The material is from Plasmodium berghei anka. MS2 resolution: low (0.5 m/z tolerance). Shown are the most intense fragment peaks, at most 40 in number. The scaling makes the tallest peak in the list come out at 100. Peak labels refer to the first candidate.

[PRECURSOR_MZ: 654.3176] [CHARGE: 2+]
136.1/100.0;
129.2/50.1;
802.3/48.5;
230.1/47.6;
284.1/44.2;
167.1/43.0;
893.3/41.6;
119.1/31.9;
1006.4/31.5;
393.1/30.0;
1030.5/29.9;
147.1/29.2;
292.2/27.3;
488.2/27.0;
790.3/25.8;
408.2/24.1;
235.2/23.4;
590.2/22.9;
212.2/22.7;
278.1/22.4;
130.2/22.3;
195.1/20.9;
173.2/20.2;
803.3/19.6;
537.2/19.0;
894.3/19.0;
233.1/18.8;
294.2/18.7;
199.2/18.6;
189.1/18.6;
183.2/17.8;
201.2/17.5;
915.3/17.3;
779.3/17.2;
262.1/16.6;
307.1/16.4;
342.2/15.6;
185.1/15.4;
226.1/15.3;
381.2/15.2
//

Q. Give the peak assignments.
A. y1 +K = 147.1; y2 +C(cam) = 307.1; y3 +T = 408.2; y4 +E = 537.2; y6 +NQ = 779.3; y7 +N = 893.3; y8 +I = 1006.4; b2 +TS = 189.1; y1-H2O = 129.2; y6-H2O^2+ = 381.2; b3-H2O = 284.1; y7 isotope = 894.3

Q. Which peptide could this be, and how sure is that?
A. TSLINNQETC(cam)K, probability 99%

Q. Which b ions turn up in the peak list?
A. b2.

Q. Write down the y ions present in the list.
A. y1, y2, y3, y4, y6, y7 and y8.

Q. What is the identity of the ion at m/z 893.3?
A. m/z 893.3 is due to y7, that is, the last 7 residues (NNQETCK), charge 1+.